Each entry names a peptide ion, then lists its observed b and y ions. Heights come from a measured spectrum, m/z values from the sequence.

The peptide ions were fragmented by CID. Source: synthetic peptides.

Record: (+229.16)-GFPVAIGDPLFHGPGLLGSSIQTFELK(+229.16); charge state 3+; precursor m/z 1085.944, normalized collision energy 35
376.276 6 y1
434.260 8 b2
489.360 6 y2
531.313 1 b3
618.402 4 y3
630.381 8 b4
701.418 13 b5
726.419 2 y11^2
740.911 8 b12^2
765.471 6 y4
769.422 7 b13^2
782.961 1 y12^2
814.502 13 b6
817.948 1 b14^2
846.459 6 b15^2
859.998 2 y14^2
866.518 11 y5
871.524 5 b7
888.509 18 y15^2
903.001 12 b16^2
957.038 13 y16^2
959.543 17 b17^2
986.551 91 b8
988.054 44 b18^2
994.577 11 y6
1030.573 7 y17^2
1031.570 6 b19^2
1107.661 6 y7
1131.628 3 b21^2
1135.641 100 y19^2
1193.154 1 y20^2
1194.693 8 y8
1195.657 9 b22^2
1196.688 11 b10
1221.665 5 y21^2
1246.181 1 b23^2
1278.207 2 y22^2
1281.725 7 y9
1313.726 3 y23^2
1319.715 3 b24^2
1338.747 25 y10
1343.756 15 b11
1384.236 3 b25^2
1411.786 13 y25^2
1440.779 4 b26^2
1451.831 12 y11
1480.815 8 b12
1485.321 1 y26^2
1537.836 2 b13
1564.915 2 y12
1621.936 2 y13
1718.989 10 y14
1776.010 12 y15
1913.069 2 y16

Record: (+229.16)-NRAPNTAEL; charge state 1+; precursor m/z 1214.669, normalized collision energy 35
344.213 2 b1
500.314 19 b2
571.351 9 b3
644.325 5 y6
668.404 2 b4
715.362 1 y7
782.447 7 b5
871.463 7 y8
883.495 4 b6
954.532 15 b7
1083.574 100 b8

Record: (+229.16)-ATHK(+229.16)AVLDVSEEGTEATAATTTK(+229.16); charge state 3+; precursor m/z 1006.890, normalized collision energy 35
301.207 1 b1
376.276 22 y1
402.255 1 b2
448.790 6 b4^2
477.323 22 y2
484.308 8 b5^2
533.842 20 b6^2
539.314 2 b3
578.371 18 y3
590.384 16 b7^2
647.898 100 b8^2
679.419 51 y4
697.432 32 b9^2
705.370 1 y12^2
740.948 16 b10^2
750.456 62 y5
805.469 31 b11^2
821.493 45 y6
862.941 2 y15^2
869.991 70 b12^2
896.572 6 b4
898.501 36 b13^2
922.541 48 y7
949.025 28 b14^2
967.609 7 b5
976.997 9 y17^2
993.578 26 y8
1013.547 32 b15^2
1026.531 1 y18^2
1049.065 51 b16^2
1062.049 1 y19^2
1066.677 9 b6
1099.589 52 b17^2
1122.620 22 y9
1135.107 62 b18^2
1170.626 56 b19^2
1179.761 6 b7
1221.150 37 b20^2
1223.668 10 y10
1240.678 8 y20^2
1271.674 20 b21^2
1280.690 24 y11
1294.788 11 b8
1309.208 5 y21^2
1322.198 15 b22^2
1359.732 6 y22^2
1393.857 9 b9
1409.732 13 y12
1480.889 1 b10
1538.775 5 y13
1609.931 2 b11
1625.807 14 y14
1724.875 13 y15
1738.974 2 b12
1839.902 3 y16
1897.043 1 b14
1952.986 2 y17

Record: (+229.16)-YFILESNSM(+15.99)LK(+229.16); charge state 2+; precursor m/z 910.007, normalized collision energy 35
376.276 39 y1
393.234 41 b1
489.360 21 y2
527.276 6 y7^2
540.302 72 b2
636.395 8 y3
640.360 4 y9^2
653.386 99 b3
723.427 19 y4
766.470 73 b4
837.470 22 y5
895.513 100 b5
924.502 48 y6
982.545 27 b6
1053.545 49 y7
1096.588 19 b7
1166.629 72 y8
1183.620 16 b8
1279.713 29 y9
1330.655 8 b9
1426.781 37 y10
1443.739 24 b10

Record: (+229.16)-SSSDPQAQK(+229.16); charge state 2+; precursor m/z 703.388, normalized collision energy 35
317.202 2 b1
376.276 8 y1
404.234 1 b2
491.266 2 b3
504.334 5 y2
575.371 5 y3
606.293 100 b4
800.483 96 y5
831.405 2 b6
902.442 4 b7
915.510 3 y6
1002.542 1 y7
1030.500 3 b8
1089.574 3 y8

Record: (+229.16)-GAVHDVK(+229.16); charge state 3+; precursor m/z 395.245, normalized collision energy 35
287.192 1 b1
297.682 59 b4^2
355.195 100 b5^2
358.229 7 b2
364.219 22 y4^2
376.276 50 y1
404.729 8 b6^2
413.753 6 y5^2
449.271 2 y6^2
457.297 67 b3
475.344 51 y2
590.371 57 y3
594.356 2 b4

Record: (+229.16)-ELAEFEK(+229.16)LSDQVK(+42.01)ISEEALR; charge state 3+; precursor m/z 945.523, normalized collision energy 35
359.213 13 b1
472.297 8 b2
488.283 6 y4
543.334 7 b3
543.811 3 y9^2
607.841 1 y10^2
617.325 3 y5
653.376 14 b7^2
665.354 2 y11^2
672.377 12 b4
704.357 13 y6
708.870 6 y12^2
709.918 16 b8^2
753.434 9 b9^2
765.412 3 y13^2
810.948 100 b10^2
817.441 14 y7
819.445 8 b5
874.977 28 b11^2
924.511 69 b12^2
948.488 4 b6
987.547 16 y8
1008.562 5 y15^2
1009.564 29 b13^2
1066.106 7 b14^2
1082.097 14 y16^2
1086.615 9 y9
1109.622 5 b15^2
1146.618 7 y17^2
1174.144 6 b16^2
1182.136 5 y18^2
1214.674 30 y10
1238.678 18 y19^2
1274.183 6 b18^2
1305.745 3 b7
1329.701 6 y11
1330.725 21 b19^2
1416.733 8 y12
1418.830 7 b8
1529.817 3 y13
1620.889 2 b10
1848.016 1 b12

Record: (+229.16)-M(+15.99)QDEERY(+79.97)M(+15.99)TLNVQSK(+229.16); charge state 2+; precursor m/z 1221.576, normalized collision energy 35
376.276 15 y1
463.308 26 y2
505.264 1 b2
591.366 46 y3
620.291 100 b3
690.435 37 y4
749.334 25 b4
782.891 3 y10^2
804.478 96 y5
878.376 27 b5
911.934 8 y12^2
917.562 36 y6
926.396 4 b12^2
990.426 3 b13^2
1018.609 24 y7
1033.942 4 b14^2
1034.477 10 b6
1165.645 35 y8
1277.507 3 b7
1408.674 4 y9
1424.542 5 b8
1564.776 27 y10
1638.674 28 b10
1693.818 11 y11
1752.717 6 b11
1822.861 43 y12
1851.786 24 b12
1937.888 7 y13
1979.844 7 b13

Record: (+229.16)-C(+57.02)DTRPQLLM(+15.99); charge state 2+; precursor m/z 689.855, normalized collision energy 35
505.228 100 b2
550.790 13 b7^2
607.332 60 b8^2
617.333 13 y5
762.377 7 b4
874.482 67 y7